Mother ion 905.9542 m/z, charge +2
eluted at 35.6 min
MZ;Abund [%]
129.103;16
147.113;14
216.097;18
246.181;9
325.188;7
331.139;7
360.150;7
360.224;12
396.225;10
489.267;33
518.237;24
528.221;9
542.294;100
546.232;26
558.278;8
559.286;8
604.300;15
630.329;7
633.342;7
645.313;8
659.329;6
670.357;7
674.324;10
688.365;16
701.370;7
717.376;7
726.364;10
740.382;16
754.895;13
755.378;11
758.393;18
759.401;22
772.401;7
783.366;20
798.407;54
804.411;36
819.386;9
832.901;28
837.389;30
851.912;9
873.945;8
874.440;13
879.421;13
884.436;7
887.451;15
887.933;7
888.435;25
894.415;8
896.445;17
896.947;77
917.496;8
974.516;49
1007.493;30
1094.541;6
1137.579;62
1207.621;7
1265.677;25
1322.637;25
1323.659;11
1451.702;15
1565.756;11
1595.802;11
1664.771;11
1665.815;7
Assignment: SQSGWKYGISLDENVK, near certain, 99%
Mods: none; Share of listed intensity explained: 62%; Cleavages seen: 14 of 15; Residues the ladder does not order: S1-Q2
Marked peaks: 129.103 y(1)-H2O, 147.113 y(1), 216.097 b(2), 246.181 y(2), 331.139 int. SGW, 360.150 b(4), 360.224 y(3), 489.267 y(4), 518.237 a(5), 528.221 b(5)-H2O, 546.232 b(5), 604.300 y(5), 633.342 y(11)++, 674.324 b(6), 717.376 y(6), 754.895 y(13)++, 783.366 b(14)++, 798.407 y(14)++, 804.411 y(7), 819.386 b(7)-H2O, 832.901 b(15)++, 837.389 b(7), 894.415 b(8), 896.947 precursor-H2O++, 917.496 y(8), 974.516 y(9), 1007.493 b(9), 1137.579 y(10), 1207.621 b(11), 1265.677 y(11), 1322.637 b(12), 1595.802 y(14)

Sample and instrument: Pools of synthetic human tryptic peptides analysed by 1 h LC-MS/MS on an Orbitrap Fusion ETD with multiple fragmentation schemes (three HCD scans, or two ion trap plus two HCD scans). Fragmentation used: HCD. The sample consists of synthetic peptides.